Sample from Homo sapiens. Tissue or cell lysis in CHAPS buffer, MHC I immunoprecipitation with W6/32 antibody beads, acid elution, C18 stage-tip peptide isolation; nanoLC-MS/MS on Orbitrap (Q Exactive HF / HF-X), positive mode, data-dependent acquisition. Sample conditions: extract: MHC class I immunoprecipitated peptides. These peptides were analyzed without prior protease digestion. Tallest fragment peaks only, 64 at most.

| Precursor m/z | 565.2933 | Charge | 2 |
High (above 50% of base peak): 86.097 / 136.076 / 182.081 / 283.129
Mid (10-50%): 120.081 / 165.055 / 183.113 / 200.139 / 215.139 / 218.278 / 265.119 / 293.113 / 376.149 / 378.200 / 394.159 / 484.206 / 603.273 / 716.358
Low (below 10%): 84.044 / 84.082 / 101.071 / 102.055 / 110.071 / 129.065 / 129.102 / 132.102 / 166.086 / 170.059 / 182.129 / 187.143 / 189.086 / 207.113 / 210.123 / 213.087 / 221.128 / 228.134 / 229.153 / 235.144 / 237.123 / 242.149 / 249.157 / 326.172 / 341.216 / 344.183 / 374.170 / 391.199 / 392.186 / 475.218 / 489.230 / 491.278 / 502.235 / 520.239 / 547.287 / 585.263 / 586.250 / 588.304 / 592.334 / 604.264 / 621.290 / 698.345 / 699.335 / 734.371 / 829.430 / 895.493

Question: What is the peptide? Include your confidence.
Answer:
1) QVYETLLTY	99%

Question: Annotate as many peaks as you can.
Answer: immonium L/I at 86.097 | immonium Y at 136.076 | y1 at 182.081 | y2 at 283.129 | b6-18 at 716.358 | int(YET-18) at 376.149 | b5-18 at 603.273 | int(TL) at 215.139 | y2-18 at 265.119 | y3-18 at 378.200 | int(YE) at 293.113 | a2 at 200.139 | int(YET) at 394.159 | a1 at 101.071 | b2 at 228.134 | immonium E-18 at 84.044 | b6 at 734.371 | b5 at 621.290 | b5-17 at 604.264 | int(TL-28) at 187.143 | b3-17 at 374.170 | immonium E at 102.055 | b2-18 at 210.123 | b4 at 520.239 | b3 at 391.199 | int(ETL-18) at 326.172 | y5-18 at 592.334 | b4-18 at 502.235 | int(ETL) at 344.183

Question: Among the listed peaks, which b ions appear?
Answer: b2, b3, b4, b5 and b6.

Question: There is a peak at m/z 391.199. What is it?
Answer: Assignment for m/z 391.199: b3, i.e. the first 3 residues (QVY), charge 1+.

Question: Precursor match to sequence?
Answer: Expected m/z 565.2924; deviation +1.6 ppm.

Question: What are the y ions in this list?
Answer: y1 and y2.